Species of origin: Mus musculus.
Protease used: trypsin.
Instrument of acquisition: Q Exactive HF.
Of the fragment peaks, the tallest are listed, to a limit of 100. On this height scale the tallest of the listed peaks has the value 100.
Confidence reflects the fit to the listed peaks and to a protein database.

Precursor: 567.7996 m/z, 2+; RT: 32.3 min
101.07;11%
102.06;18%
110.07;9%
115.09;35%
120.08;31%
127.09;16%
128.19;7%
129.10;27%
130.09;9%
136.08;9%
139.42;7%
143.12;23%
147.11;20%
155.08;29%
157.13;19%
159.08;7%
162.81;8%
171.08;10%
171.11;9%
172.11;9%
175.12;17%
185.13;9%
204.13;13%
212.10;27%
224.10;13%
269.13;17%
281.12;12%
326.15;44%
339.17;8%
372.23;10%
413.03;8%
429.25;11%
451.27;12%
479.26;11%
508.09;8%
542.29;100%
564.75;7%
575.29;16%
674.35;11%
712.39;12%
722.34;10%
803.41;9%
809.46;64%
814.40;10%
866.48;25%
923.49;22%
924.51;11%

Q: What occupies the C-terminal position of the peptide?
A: K (lysine).

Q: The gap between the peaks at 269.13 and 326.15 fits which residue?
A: It works out to 57.02, which fits glycine (G) (residue mass 57.02).

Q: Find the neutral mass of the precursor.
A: Taking the proton mass 1.00728 off the m/z and then multiplying by 2 gives 1133.585 Da.

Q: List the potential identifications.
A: GGPGGPGLP(ox)GPAGK
Certainty: 0.90
Could also be: none in contention

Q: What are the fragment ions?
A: 127.09 [GP-CO internal], 129.10 [y1-H2O], 130.09 [y1-NH3], 143.12 [GL-CO internal], 147.11 [y1], 155.08 [GP internal], 171.08 [P(ox)G internal], 171.11 [GL internal], 204.13 [y2], 212.10 [b3], 269.13 [b4], 326.15 [b5], 339.17 [P(ox)GPA internal], 372.23 [y4], 429.25 [y5], 479.26 [PGGPGL internal], 542.29 [y6], 575.29 [b8-H2O], 809.46 [y9], 866.48 [y10], 923.49 [y11]